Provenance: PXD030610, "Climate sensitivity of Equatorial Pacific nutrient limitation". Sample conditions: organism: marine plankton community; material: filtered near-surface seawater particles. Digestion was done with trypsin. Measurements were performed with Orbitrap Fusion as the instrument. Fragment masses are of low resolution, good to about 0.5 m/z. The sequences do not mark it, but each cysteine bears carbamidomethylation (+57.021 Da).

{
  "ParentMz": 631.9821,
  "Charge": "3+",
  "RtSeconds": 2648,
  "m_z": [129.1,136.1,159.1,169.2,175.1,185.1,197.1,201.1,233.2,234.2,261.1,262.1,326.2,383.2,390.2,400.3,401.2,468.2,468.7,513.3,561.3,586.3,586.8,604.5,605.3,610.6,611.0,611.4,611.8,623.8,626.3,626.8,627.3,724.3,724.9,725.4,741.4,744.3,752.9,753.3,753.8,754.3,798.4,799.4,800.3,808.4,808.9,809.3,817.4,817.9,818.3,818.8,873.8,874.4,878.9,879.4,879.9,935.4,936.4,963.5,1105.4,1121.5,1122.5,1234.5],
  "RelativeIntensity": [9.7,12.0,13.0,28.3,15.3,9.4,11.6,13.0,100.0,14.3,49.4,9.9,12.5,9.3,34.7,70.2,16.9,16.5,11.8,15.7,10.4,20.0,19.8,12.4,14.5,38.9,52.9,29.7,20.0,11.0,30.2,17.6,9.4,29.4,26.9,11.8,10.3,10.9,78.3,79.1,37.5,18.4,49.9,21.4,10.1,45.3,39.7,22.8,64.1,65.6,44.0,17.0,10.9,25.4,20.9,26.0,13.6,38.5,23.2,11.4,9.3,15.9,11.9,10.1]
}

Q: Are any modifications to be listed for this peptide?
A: The answer is yes: oxidation on M1.

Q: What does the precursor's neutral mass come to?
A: 1892.924 Da, i.e. (m/z − 1.00728) × 3.

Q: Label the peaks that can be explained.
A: 175.1: y1; 400.3: y3; 513.3: y4; 626.3: y5; 741.4: y6; 798.4: y7; 935.4: y8; 468.2: y8^2; 1121.5: y9; 561.3: y9^2; 724.9: y12^2; 753.3: y13^2; 817.9: y14^2; 874.4: y15^2; 261.1: b2; 390.2: b3; 383.2: y3-NH3; 233.2: a2; 159.1: imm. W; 401.2: y3 isotope; 799.4: y7 isotope; 936.4: y8 isotope; 1122.5: y9 isotope

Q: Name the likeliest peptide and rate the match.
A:
1. M[Oxidation]LEGPQTWHGDLIPQR (prob. 99%)

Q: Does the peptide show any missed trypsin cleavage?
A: Zero.